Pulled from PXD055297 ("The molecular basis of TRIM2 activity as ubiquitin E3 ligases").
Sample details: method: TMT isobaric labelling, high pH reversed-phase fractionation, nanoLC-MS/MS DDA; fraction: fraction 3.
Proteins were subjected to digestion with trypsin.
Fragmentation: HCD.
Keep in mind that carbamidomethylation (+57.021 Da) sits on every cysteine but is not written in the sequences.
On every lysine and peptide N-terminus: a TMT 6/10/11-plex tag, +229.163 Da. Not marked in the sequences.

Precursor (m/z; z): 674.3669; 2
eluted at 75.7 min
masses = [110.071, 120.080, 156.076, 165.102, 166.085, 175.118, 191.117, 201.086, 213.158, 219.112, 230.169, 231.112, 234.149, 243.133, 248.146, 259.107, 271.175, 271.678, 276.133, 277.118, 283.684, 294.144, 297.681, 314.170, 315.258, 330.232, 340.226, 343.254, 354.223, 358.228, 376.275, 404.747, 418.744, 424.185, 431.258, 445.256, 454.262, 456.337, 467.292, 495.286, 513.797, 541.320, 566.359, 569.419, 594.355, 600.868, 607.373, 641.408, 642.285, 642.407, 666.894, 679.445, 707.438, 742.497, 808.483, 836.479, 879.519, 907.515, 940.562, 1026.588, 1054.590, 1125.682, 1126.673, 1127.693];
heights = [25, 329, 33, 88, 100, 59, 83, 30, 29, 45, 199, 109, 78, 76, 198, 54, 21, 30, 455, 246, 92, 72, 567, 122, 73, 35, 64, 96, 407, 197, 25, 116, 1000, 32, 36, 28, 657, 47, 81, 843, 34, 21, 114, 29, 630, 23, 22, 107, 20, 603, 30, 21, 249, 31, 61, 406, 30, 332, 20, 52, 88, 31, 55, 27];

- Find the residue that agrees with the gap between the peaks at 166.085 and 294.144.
  Observed difference: 128.059. Matching residue: glutamine (Q). Residue mass: 128.059.

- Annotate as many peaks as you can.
  166.085 y1 +F, 294.144 y2 +Q, 358.228 b1 +Q, 495.286 b2 +H, 594.355 b3 +V, 707.438 b4 +L, 354.223 b4²⁺, 836.479 b5 +E, 418.744 b5²⁺, 907.515 b6 +A, 454.262 b6²⁺, 1054.590 b7 +F, 276.133 y2-H2O, 277.118 y2-NH3, 424.185 y3-NH3, 445.256 b6-H2O²⁺, 330.232 a1, 467.292 a2, 566.359 a3, 679.445 a4, 808.483 a5, 879.519 a6, 1026.588 a7, 191.117 internal-AF-CO, 201.086 internal-EA, 213.158 internal-VL, 219.112 internal-AF, 243.133 internal-LE, 314.170 internal-LEA, 110.071 immonium H, 120.080 immonium F, 230.169 whole tag

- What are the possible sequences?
  QHVLEAFQF - very high

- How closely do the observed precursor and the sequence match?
  Calc. m/z 674.3666, error +0.5 ppm.

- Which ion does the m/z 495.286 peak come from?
  The ion b2 gives the peak at m/z 495.286; it corresponds to the first 2 residues (QH), charge 1+.

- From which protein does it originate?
  D-3-phosphoglycerate dehydrogenase (Phgdh, Q61753, Mus musculus), residues 523 to 531.

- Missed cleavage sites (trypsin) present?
  None.